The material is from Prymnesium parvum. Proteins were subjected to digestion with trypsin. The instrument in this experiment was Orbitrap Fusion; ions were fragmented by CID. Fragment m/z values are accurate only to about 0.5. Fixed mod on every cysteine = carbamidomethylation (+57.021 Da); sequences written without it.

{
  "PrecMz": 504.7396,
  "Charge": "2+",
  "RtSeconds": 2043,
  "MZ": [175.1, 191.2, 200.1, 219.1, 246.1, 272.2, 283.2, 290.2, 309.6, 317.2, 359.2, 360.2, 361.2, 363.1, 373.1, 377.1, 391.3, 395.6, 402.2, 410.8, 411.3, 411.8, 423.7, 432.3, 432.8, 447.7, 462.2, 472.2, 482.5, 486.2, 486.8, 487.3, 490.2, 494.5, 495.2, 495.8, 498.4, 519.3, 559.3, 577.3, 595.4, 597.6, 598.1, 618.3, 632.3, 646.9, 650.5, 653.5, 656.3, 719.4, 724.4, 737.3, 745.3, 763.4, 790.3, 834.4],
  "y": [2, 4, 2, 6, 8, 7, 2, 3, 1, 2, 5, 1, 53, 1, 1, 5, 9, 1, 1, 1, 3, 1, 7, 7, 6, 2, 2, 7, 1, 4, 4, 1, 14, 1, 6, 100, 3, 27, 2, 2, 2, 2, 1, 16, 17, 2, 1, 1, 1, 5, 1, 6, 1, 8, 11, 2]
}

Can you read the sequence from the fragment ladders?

The precursor sits at m/z 504.7396 with charge 2+, so the neutral mass is 1007.465 Da.

y ladder, read from the C-terminal end, beginning with water plus a proton (19.018):
y1 175.1: +156.1 = R
y3 317.2: +142.1 = perhaps A + A
y4 432.3: +115.1 = D
y5 519.3: +87.0 = S
y6 632.3: +113.0 = L/I
From the end of the y ladder to the whole peptide (MH+): 376.2 = an unread stretch

Reading from the N-terminal end, the b series starts at a proton (1.007):
b? 377.1: +376.1 = an unread stretch
b? 490.2: +113.1 = L/I
b? 577.3: +87.1 = S
b? 834.4: +257.1 = tentatively A + W, or C(+57.02) + P, or E + K/Q, or R + T, order unknown
End of the b ladder to MH+ - H2O: 156.1 = R

So far the sequence reads <gap 376.1>LSD<gap 142.1>R, with masses in place of the unread parts. I and L are not distinguished.

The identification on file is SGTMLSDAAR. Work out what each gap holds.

The gap of 376.1 is SGTM, calculated 376.142.
The gap of 142.1 is AA, calculated 142.074.
The peptide's calculated mass is 1007.471 Da.

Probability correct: 0.99
Matched peaks: {"parent-H2O^2": 495.8, "y5": 519.3, "y6": 632.3, "b5": 490.2, "y7 or b8": 763.4, "b5-H2O": 472.2, "y4": 432.3, "y8^2": 432.8, "b4": 377.1, "b4-H2O": 359.2, "b6": 577.3, "y3": 317.2, "b9": 834.4, "b6-H2O": 559.3, "a5": 462.2, "y1": 175.1, "b4-H2O M+1": 360.2}